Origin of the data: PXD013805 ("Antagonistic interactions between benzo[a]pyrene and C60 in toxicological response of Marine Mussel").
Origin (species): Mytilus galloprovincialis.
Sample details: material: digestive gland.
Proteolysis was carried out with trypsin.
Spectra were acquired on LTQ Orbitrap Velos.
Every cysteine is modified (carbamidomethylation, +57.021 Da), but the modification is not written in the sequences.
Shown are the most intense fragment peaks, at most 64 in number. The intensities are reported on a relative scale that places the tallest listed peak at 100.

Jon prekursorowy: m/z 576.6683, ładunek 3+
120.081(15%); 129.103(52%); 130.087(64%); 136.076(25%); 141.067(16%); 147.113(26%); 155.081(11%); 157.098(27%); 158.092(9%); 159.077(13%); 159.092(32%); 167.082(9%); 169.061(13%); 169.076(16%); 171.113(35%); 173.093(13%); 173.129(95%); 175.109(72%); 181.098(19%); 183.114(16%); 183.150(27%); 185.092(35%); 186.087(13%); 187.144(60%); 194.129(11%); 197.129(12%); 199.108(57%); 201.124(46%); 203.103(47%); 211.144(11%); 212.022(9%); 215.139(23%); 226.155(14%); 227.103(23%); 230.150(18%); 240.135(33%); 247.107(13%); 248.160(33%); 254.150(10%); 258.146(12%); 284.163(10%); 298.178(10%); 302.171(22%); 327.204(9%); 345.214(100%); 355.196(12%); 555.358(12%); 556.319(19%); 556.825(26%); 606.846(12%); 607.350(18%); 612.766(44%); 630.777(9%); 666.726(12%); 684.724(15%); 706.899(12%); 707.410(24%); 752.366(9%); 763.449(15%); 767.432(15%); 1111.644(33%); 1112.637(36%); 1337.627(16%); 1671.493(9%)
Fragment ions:
129.103  y1-H2O
130.087  y1-NH3
147.113  y1
175.109  a2
185.092  b2-H2O
203.103  b2
230.150  y2-H2O
248.160  y2
284.163  int(TIS-H2O)
298.178  b3-H2O
302.171  int(TIS)
327.204  y3-H2O
345.214  y3
355.196  int(PEK)
555.358  y5
556.319  y10^2
556.825  y10^2+i
606.846  y11^2
706.899  y13^2
763.449  y14^2
1111.644  y10
Putative IDs:
- TTISITPEKTTPIPTK 99%
Theoretical neutral mass: 1726.9717 Da; Protein match: EF-hand domain-containing protein (MGAL_10B052765, A0A8B6EQ50); Taxon: Mytilus galloprovincialis